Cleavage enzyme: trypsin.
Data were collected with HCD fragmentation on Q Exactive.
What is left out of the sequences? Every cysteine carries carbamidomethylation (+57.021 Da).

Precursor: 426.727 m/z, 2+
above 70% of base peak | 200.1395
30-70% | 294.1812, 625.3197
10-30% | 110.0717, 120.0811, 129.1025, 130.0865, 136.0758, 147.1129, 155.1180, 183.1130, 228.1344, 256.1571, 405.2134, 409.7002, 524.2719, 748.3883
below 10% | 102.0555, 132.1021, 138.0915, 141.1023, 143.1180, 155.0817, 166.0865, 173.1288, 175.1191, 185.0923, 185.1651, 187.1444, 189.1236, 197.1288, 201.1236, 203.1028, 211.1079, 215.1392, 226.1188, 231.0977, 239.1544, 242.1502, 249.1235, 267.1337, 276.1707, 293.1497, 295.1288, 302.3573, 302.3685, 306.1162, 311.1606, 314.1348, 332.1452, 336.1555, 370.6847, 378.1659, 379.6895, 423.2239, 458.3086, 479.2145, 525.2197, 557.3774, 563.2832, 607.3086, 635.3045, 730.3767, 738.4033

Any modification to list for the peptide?
No, nothing to report.

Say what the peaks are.
147.1129 [y1] | 294.1812 [y2] | 423.2239 [y3] | 524.2719 [y4] | 625.3197 [y5] | 738.4033 [y6] | 228.1344 [b2] | 129.1025 [y1-H2O] | 130.0865 [y1-NH3] | 276.1707 [y2-H2O] | 405.2134 [y3-H2O] | 607.3086 [y5-H2O] | 211.1079 [b2-NH3] | 200.1395 [a2] | 185.0923 [internal-TT-H2O] | 187.1444 [internal-LT-CO] | 197.1288 [internal-LT-H2O] | 203.1028 [internal-TT] | 215.1392 [internal-LT] | 231.0977 [internal-TE] | 314.1348 [internal-TTE-H2O] | 332.1452 [internal-TTE] | 378.1659 [internal-TEF] | 479.2145 [internal-TTEF] | 102.0555 [immonium E] | 120.0811 [immonium F]

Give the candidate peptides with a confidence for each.
NLTTEFK (prob. 99%)